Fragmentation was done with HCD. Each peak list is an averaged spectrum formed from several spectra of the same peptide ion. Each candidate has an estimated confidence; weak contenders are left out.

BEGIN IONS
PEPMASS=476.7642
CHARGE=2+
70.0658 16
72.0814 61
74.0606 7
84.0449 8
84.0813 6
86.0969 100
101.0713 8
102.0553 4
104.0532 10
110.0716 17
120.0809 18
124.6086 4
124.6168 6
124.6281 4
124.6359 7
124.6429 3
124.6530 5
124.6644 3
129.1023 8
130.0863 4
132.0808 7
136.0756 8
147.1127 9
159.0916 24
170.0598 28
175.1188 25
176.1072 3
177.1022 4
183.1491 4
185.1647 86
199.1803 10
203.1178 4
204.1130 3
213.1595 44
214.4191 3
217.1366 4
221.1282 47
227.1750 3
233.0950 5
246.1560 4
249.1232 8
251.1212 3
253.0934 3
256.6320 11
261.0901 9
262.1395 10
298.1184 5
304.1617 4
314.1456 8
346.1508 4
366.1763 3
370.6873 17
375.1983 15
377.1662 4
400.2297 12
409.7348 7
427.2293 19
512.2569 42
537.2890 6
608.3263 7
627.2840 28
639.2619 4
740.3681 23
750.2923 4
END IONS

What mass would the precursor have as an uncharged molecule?
951.514 Da; that is (m/z − 1.00728) times 2.

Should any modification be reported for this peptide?
No, nothing to report.

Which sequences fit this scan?
VLLDHAER 99%

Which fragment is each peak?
[(175.1188, "y1"), (304.1617, "y2"), (375.1983, "y3"), (512.2569, "y4"), (256.6320, "y4(2+)"), (627.2840, "y5"), (314.1456, "y5(2+)"), (740.3681, "y6"), (370.6873, "y6(2+)"), (427.2293, "y7(2+)"), (213.1595, "b2"), (185.1647, "a2"), (199.1803, "internal LL-CO"), (227.1750, "internal LL"), (253.0934, "internal DH"), (366.1763, "internal LDH"), (72.0814, "immonium V"), (84.0449, "immonium E-H2O"), (86.0969, "immonium L/I"), (102.0553, "immonium E"), (110.0716, "immonium H")]

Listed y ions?
y1, y2, y3, y4, y5, y6 and y7.

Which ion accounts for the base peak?
The peak at m/z 86.0969 comes from immonium L/I, that is, the immonium ion of leucine or isoleucine.